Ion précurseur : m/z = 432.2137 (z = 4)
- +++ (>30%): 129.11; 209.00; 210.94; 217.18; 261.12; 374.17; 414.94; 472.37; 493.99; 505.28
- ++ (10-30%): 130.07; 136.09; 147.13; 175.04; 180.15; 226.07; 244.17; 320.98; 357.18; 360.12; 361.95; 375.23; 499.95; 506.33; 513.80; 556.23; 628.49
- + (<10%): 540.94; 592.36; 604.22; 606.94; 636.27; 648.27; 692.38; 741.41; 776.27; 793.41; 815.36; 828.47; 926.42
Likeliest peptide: KNKEQLSDM[+15.9949]MMINK
Estimated confidence: 0.80
Close rivals: KNKEQLSDMM[+15.9949]MINK - 0.15
Same sequence; the site is what is uncertain.
From protein: Ras GTPase-activating-like protein IQGAP1 (IQGAP1, P46940); Location: 940-953; Taxon: Homo sapiens
Ions assigned for the leading candidate:
129.11 → y1-18
147.13 → y1
226.07 → b2-17
244.17 → y2-17 or y4-18^2
261.12 → y2
357.18 → y3-17
374.17 → y3
375.23 → y3 isotope
414.94 → b7^2
472.37 → b8^2
505.28 → y4
506.33 → y4 isotope
540.94 → y9-18^2
636.27 → y5
741.41 → b6
828.47 → b7
926.42 → b8-17

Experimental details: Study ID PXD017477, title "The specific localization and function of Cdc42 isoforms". Organism of origin: Homo sapiens. GFP-Trap pull-down from transfected HEK cell lysates, on-bead trypsin/LysC digestion, C18 StageTip desalting; nanoLC C18 50 cm, 100 min gradient, Orbitrap Fusion with HCD and ion-trap MS/MS; Sequest HT/Proteome Discoverer search results (.msf). The sample: strain: HEK; material: cell lysate; extract: GFP-Trap immunoprecipitation, on-bead trypsin/LysC digest; time: 2 days after transfection. Peptides were produced with trypsin as the protease. Acquisition: HCD on Orbitrap Fusion. Fragment m/z values are accurate only to about 0.5.